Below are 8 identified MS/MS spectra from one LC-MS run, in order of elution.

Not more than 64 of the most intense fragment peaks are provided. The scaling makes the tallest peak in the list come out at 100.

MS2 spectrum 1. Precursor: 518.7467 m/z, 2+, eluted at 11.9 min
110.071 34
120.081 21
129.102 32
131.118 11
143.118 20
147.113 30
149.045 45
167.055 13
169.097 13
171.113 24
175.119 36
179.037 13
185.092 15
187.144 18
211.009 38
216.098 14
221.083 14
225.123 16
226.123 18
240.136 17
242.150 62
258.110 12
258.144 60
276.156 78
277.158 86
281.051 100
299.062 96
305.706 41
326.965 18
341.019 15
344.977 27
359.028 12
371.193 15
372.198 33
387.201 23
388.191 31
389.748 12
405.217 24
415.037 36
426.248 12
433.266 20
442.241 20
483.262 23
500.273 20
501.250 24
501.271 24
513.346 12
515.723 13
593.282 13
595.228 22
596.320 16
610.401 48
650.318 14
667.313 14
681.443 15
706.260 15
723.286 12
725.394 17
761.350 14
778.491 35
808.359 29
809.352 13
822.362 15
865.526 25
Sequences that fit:
1. LTVQAC[Carbamidomethyl]C[Carbamidomethyl]GK | probable
Formula: C41H73N13O14S2
Precursor mass error: -5.1 ppm
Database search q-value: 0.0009
Protein match: Transmembrane protease serine (TMPRSS11A, E1BQ07)
Order not fixed by the main ion series: L1-T2, A5-G8
Peak annotations: {"129.102": "y1-H2O", "147.113": "y1", "595.228": "y5", "187.144": "a2", "706.260": "y6-NH3", "822.362": "y7", "723.286": "y6"}
Probably co-isolated: AVSPAPPIKR/2 at m/z 518.32, with b2 171.113, y1 175.119, b3 258.144, y5 610.401, y6 681.443, y7 778.491, y8 865.526

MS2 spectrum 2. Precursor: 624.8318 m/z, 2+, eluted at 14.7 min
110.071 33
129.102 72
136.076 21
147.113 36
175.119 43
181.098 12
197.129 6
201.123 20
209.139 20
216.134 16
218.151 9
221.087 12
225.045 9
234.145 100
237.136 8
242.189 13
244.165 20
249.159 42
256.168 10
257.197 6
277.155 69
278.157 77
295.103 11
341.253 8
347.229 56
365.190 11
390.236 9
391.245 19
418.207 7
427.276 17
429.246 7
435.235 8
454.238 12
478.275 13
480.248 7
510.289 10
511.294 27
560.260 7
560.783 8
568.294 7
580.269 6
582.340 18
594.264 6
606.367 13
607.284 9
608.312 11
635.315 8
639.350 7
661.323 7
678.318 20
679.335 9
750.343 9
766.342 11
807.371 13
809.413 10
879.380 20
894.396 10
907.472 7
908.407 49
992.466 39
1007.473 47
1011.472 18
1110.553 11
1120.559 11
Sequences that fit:
1. KKLEDEFPSR | probable
Formula: C55H89N15O18
Precursor mass error: -1.6 ppm
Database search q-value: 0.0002
Protein match: Selenoprotein W (SELENOW, A0AAA9SQR2)
Order not fixed by the main ion series: E6-S9
Peak annotations: {"175.119": "y1", "992.466": "y8", "879.380": "y7", "1120.559": "y9", "750.343": "y6", "635.315": "y5", "560.783": "y9++", "257.197": "b2"}
Probably co-isolated: LKVTEGGEPYR/2 at m/z 624.83, with b3 341.253, y3 435.235, y6 678.318, y8 908.407, y9 1007.473

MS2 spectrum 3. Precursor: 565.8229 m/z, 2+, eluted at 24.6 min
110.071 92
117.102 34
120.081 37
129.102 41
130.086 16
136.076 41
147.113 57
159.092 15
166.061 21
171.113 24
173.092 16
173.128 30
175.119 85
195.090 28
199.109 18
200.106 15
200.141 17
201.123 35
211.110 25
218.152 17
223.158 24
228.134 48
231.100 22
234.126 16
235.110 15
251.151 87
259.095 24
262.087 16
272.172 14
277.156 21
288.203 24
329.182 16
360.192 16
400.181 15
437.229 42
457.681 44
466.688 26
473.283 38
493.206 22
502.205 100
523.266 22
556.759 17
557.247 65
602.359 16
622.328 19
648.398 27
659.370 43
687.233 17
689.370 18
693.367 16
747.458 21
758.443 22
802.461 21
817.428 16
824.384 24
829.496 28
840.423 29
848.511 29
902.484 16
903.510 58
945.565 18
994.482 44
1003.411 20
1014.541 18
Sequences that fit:
1. VQTLQTALEK | probable
Formula: C49H87N13O17
Precursor mass error: -2.7 ppm
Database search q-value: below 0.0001
Protein match: Homeobox protein cut-like (CUX1, F1N693)
Order not fixed by the main ion series: V1-Q2, Q5-E9
Peak annotations: {"903.510": "y8", "147.113": "y1", "228.134": "b2", "129.102": "y1-H2O", "211.110": "b2-NH3", "802.461": "y7", "689.370": "y6", "1014.541": "y9-NH3", "200.141": "a2", "329.182": "b3", "130.086": "y1-NH3"}

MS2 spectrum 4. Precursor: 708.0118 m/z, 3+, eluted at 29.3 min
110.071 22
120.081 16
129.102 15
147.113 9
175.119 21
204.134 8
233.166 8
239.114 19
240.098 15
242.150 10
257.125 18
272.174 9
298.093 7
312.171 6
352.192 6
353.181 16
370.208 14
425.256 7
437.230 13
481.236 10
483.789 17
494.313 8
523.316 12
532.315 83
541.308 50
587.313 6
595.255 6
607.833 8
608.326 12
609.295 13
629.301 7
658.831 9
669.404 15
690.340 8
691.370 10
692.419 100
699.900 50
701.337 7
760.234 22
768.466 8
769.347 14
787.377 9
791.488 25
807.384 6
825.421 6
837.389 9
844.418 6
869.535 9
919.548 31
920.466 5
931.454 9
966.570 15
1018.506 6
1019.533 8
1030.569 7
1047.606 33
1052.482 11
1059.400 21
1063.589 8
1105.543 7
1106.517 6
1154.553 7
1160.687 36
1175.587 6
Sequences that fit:
1. WLHC[Carbamidomethyl]MTDDPPTVKPPTAR | probable
Formula: C93H144N26O27S2
Precursor mass error: +0.0 ppm
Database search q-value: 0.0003
Order not fixed by the main ion series: W1-H3, C4-D8, P10-T11, P14-A17
Peak annotations: {"532.315": "y10++", "541.308": "y5", "110.071": "imm H", "175.119": "y1", "1059.400": "b8", "483.789": "y9++", "966.570": "y9", "669.404": "y6", "437.230": "b3", "272.174": "a2", "768.466": "y7"}

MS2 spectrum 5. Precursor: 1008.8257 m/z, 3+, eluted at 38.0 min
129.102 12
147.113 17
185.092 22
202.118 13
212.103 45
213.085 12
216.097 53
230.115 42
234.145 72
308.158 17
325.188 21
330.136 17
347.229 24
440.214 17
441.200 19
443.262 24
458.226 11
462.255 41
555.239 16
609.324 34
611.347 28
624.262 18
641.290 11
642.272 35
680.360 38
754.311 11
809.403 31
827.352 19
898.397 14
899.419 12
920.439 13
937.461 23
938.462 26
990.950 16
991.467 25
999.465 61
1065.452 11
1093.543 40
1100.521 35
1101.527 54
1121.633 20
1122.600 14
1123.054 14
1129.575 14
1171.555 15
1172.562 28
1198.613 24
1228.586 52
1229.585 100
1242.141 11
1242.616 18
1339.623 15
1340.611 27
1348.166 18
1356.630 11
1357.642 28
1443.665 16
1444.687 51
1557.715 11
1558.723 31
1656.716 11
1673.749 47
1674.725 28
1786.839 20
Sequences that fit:
1. SQNPDSPLPSVDEVDHGEPLAASAPAPQAK | probable
Formula: C129H202N36O48
Precursor mass error: +2.7 ppm
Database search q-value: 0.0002
Order not fixed by the main ion series: S1-Q2, P4-S6, P7-L8, P9-E18, P19-A24, P25-A26, P27-A29
Peak annotations: {"216.097": "b2", "1093.543": "y22++", "611.347": "y6", "443.262": "y4", "1198.613": "y24++", "1121.633": "y12", "1348.166": "y27++", "147.113": "y1", "129.102": "y1-H2O"}

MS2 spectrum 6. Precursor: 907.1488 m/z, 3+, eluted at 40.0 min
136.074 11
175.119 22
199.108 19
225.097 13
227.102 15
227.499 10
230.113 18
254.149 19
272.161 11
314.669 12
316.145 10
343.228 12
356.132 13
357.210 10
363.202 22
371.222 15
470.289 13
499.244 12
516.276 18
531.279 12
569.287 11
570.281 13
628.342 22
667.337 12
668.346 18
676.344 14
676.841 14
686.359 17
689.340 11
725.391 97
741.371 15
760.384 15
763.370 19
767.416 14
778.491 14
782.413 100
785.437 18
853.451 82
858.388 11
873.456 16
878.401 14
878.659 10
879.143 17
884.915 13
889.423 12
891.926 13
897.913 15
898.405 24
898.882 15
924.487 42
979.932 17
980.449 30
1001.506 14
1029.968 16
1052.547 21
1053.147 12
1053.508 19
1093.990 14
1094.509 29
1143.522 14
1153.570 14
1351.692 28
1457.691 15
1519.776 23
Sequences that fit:
1. LSAVVSEVVSQTPAPTTQAAGPPPSTAR | secure
Formula: C117H195N33O41
Precursor mass error: +2.1 ppm
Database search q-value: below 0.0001
Protein match: Calpastatin (CAST, A0A3Q1M6S3)
Order not fixed by the main ion series: L1-A3, S6-E7, V9-T12, P13-A14, P15-T17, P24-A27
Peak annotations: {"782.413": "y8", "725.391": "y7", "853.451": "y9", "924.487": "y10", "1351.692": "y14", "1519.776": "y16", "175.119": "y1", "628.342": "y6", "363.202": "y7++", "1052.547": "y11", "199.108": "TP internal", "254.149": "b3-H2O", "785.437": "b8", "230.113": "QT internal", "686.359": "b7", "760.384": "y16++", "371.222": "b4", "676.841": "y14++ 13C", "676.344": "y14++", "767.416": "b8-H2O", "470.289": "b5", "314.669": "y6++", "667.337": "y14-H2O++", "531.279": "y5", "272.161": "b3", "357.210": "SAVV internal"}

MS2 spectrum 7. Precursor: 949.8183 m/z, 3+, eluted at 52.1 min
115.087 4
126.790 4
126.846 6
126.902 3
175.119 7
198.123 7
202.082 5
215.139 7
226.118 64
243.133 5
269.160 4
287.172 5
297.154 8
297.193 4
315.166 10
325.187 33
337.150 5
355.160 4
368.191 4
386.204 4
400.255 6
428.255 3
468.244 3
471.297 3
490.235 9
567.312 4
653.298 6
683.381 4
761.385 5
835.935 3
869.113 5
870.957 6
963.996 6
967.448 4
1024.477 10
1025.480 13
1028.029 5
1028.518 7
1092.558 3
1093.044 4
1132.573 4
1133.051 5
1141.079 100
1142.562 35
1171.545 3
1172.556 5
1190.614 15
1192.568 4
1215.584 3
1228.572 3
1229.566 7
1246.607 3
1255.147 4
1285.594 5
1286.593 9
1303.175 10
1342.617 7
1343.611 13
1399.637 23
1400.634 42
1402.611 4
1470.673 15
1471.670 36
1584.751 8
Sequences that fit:
1. LEPQVPEQWAEMELTVQRPGPVSAR | probable
Formula: C125H199N35O39S
Precursor mass error: -1.9 ppm
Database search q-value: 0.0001
Protein match: Laminin subunit beta-2 (LAMB2, E1BDK6)
Order not fixed by the main ion series: L1-E2, P3-Q4, A10-R18, P19-A24
Peak annotations: {"1141.079": "y20++", "325.187": "PQV internal", "1190.614": "y21++", "1303.175": "y23++", "175.119": "y1", "215.139": "a2", "870.957": "y16++", "963.996": "y17++", "1028.029": "y18++", "243.133": "b2", "869.113": "y23+++", "337.150": "EPQ-H2O internal", "1132.573": "y20-NH3++", "567.312": "b5", "683.381": "y7", "355.160": "EPQ internal", "1092.558": "y19++", "468.244": "b4"}
Probably co-isolated: GGSLLAGGGGFGGGSLYGGGGSR/2 at m/z 949.46, with b3 202.082, b4 315.166, y6 490.235, y7 653.298, y12 1024.477, y13 1171.545, y14 1228.572, y15 1285.594, y16 1342.617, y17 1399.637, y18 1470.673

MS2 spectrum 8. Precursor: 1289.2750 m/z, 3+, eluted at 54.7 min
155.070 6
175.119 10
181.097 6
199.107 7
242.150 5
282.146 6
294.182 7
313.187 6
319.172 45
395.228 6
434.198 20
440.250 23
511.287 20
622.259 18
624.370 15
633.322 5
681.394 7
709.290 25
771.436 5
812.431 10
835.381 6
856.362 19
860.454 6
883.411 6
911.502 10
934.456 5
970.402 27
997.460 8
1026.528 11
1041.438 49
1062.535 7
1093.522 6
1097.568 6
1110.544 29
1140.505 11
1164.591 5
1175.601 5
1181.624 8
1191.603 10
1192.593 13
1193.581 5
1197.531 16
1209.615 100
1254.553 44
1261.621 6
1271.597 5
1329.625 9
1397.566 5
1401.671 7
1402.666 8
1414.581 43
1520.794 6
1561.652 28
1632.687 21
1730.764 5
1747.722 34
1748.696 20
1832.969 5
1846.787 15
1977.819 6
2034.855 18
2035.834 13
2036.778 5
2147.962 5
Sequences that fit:
1. FKVEESYNLVPTLQALGMVDAFC[Carbamidomethyl]GGVANFSGMNGSR | probable
Formula: C169H261N45O53S3
Precursor mass error: -6.3 ppm
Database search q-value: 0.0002
Protein match: Serpin domain-containing protein (LOC519132, A0AAA9SCI0)
Order not fixed by the main ion series: F1-E5, S6-Y7, P11-L13, Q14-A15, G17-N33, G34-S35
Peak annotations: {"1209.615": "b10", "319.172": "y3", "1110.544": "b9", "440.250": "PTLQ internal", "511.287": "PTLQA internal", "624.370": "PTLQAL internal", "1192.593": "b10-NH3", "175.119": "y1", "1191.603": "b10-H2O", "997.460": "b8", "1181.624": "a10", "883.411": "b7", "1520.794": "b13", "1093.522": "b9-NH3", "313.187": "LQA internal", "860.454": "b15++", "242.150": "ALG internal", "633.322": "b5", "1832.969": "b16", "1271.597": "y25-H2O++"}

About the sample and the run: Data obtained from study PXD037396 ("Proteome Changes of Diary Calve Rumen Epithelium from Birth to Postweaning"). This sample is of Bos taurus origin. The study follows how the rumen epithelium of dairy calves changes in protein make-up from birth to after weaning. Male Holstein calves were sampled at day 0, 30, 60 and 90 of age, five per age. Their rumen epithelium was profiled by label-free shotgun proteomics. Experimental condition: strain: Holstein; material: rumen epithelium. The proteins had been digested by trypsin. The measurements used Q Exactive HF as the mass spectrometer and HCD for fragmentation.